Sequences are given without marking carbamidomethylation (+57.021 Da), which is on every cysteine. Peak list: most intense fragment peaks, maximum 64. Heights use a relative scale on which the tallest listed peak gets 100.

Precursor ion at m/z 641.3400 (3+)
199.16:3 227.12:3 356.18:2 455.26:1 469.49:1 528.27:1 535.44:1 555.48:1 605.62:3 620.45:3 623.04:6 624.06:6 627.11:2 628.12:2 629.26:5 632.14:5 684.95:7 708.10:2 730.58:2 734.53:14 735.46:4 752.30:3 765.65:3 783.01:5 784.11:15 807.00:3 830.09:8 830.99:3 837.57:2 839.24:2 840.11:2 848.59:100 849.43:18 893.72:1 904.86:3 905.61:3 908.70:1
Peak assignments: y7 = 837.57, y13(2+) = 734.53, y14(2+) +V = 784.11, y15(2+) +E = 848.59, b2 +II = 227.12, b3 +E = 356.18, b4 +V = 455.26, b12(2+) = 629.26, b12-18(2+) = 620.45, a2 = 199.16
Match: IIEVVDAIMTTAQSHQR(+10) [99%]
Modified residues: a heavy SILAC label on R17
Formula: C75[13C]6H138N20[15N]4O27S
Precursor mass error: +0.8 ppm
Source protein: ATP-dependent 6-phosphofructokinase, platelet type (PFKP, Q01813)
Taxon: Homo sapiens
Measured neutral mass: 1920.998 Da
Order taken from the database: V5-T10, T11-A12, Q13-R17

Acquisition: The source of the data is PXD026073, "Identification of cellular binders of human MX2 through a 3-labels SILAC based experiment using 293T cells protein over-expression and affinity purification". Species of origin: Homo sapiens. Recorded for this sample: strain: 293T; material: cell lysate; extract: streptavidin affinity purification. The digest was prepared with trypsin. Instrument: LTQ Orbitrap Velos. Fragment masses are of low resolution, good to about 0.5 m/z.